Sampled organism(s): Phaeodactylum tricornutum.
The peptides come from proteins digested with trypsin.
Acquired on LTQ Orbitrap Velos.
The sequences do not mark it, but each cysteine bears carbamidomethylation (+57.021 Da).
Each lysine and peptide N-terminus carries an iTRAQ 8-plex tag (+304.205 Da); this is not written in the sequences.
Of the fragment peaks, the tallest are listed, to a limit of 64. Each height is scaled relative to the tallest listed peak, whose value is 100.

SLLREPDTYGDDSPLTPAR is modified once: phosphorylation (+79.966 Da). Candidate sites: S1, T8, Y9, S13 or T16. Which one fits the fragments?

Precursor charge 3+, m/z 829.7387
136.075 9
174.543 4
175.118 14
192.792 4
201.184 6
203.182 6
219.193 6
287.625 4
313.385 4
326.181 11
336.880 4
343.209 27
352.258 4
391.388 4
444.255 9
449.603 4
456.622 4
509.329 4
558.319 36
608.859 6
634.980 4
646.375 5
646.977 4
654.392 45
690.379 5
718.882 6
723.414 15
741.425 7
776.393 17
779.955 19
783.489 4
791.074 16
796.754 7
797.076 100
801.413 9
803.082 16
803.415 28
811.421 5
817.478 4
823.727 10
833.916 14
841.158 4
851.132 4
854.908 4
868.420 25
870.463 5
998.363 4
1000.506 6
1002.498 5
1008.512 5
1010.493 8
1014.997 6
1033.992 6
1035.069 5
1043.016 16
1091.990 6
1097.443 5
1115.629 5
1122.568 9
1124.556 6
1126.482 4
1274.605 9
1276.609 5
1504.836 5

The modification must be on S13, not on T16, to fit y_4 at 444.255 and y_6 at 654.392. ion(s): b_10++ at 718.882, b_11++ at 776.393 and b_12++ at 833.916 | fits: S13 | does not fit: Y9. b_10++ at 718.882, b_11++ at 776.393 and b_12++ at 833.916 can be matched with the modification on S13, but not with it on T8. The site is S13, and the peptide is written SLLREPDTYGDDS[+79.9663]PLTPAR.

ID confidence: very high, 99%
Labelled peaks:
* 136.075 = Y immonium
* 175.118 = y_1
* 326.181 = y_3-NH3
* 343.209 = y_3
* 444.255 = y_4
* 558.319 = b_7++
* 654.392 = y_6
* 690.379 = b_9++
* 718.882 = b_10++
* 723.414 = y_7-H3PO4
* 776.393 = b_11++
* 797.076 = prec-H3PO4+++
* 823.727 = prec-H2O+++
* 833.916 = b_12++
* 868.420 = b_13-H3PO4++
* 1010.493 = y_10-H3PO4
* 1115.629 = b_7
* 1274.605 = y_12-H3PO4